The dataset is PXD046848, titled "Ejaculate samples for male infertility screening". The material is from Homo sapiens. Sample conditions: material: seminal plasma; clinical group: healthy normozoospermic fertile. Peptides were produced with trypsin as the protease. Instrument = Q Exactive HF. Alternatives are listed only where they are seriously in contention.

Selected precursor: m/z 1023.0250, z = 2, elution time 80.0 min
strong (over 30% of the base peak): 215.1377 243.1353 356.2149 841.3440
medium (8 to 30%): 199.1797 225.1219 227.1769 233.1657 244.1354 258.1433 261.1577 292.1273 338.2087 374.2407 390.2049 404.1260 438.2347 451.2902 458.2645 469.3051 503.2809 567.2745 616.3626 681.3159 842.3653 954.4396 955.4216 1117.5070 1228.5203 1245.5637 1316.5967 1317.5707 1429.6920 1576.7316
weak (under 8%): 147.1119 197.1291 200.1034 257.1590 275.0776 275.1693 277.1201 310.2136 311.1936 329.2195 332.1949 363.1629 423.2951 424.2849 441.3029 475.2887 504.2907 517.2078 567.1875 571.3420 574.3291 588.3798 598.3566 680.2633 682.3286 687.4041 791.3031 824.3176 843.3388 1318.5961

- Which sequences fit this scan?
  ELLIFLAQYLC(+57.02)NEYQK (99%)

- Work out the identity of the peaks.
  {"147.11": "y1+", "199.18": "int(LL-CO)", "200.10": "int(AQ)", "215.14": "a2+", "225.12": "b2-H2O+", "227.18": "int(LL)", "233.17": "int(IF-CO)", "243.14": "b2+", "257.16": "y2-H2O+", "258.14": "y2-NH3+", "261.16": "int(IF)", "275.08": "int(C(+57.02)N)", "275.17": "y2+", "292.13": "int(QY)", "332.19": "int(FLA)", "338.21": "b3-H2O+", "356.21": "b3+", "363.16": "int(AQY)", "374.24": "int(LIF)", "438.23": "y3+", "441.30": "a4+", "451.29": "b4-H2O+", "469.31": "b4+", "517.21": "int(LC(+57.02)NE)", "567.19": "int(C(+57.02)NEY)", "567.27": "y4+", "598.36": "b5-H2O+", "616.36": "b5+", "681.32": "y5+", "824.32": "y6-NH3+", "841.34": "y6+", "954.44": "y7+", "1117.51": "y8+", "1228.52": "y9-NH3+", "1245.56": "y9+", "1316.60": "y10+", "1429.69": "y11+", "1576.73": "y12+"}